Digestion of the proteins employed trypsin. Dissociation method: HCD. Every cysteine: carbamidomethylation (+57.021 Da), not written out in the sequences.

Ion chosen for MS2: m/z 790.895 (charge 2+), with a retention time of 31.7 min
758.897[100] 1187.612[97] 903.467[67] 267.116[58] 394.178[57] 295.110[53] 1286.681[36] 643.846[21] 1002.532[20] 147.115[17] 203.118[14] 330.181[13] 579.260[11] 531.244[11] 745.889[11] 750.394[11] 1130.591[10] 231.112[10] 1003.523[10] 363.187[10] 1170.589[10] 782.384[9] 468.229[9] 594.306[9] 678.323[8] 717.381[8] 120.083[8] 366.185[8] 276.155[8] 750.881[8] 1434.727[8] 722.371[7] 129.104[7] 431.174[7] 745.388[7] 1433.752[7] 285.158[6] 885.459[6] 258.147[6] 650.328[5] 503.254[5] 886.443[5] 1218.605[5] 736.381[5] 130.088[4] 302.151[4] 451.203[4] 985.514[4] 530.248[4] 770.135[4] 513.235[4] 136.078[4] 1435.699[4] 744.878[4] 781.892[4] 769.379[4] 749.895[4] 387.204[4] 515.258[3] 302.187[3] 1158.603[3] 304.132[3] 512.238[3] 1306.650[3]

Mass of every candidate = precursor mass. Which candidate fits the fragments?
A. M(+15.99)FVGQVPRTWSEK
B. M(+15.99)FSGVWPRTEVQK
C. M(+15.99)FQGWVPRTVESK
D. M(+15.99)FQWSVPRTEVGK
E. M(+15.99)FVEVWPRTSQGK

A = M(+15.99)FVGQVPRTWSEK. A count of matched b and y ions gives 18 for A, 7 for B, 8 for C, 6 for D and 9 for E.

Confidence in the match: 99%
Assigned peaks: y1 = 147.115, y2 = 276.155, y3 = 363.187, y7 = 903.467, y8 = 1002.532, y9 = 1130.591, y10 = 1187.612, y10^2 = 594.306, y11 = 1286.681, y11^2 = 643.846, y12 = 1433.752, y12^2 = 717.381, b2 = 295.110, b3 = 394.178, b4 = 451.203, b5 = 579.260, b6 = 678.323, b10 = 1218.605, y1-NH3 = 130.088, y2-H2O = 258.147, y7-H2O = 885.459, y7-NH3 = 886.443, y8-NH3 = 985.514, y10-NH3 = 1170.589, b2-CH4SO = 231.112, b3-CH4SO = 330.181, b4-CH4SO = 387.204, b5-CH4SO = 515.258, a2 = 267.116, a3 = 366.185, a6 = 650.328, parent-CH4SO^2 = 758.897, parent-H2O^2 = 781.892, parent-NH3^2 = 782.384, immonium F = 120.083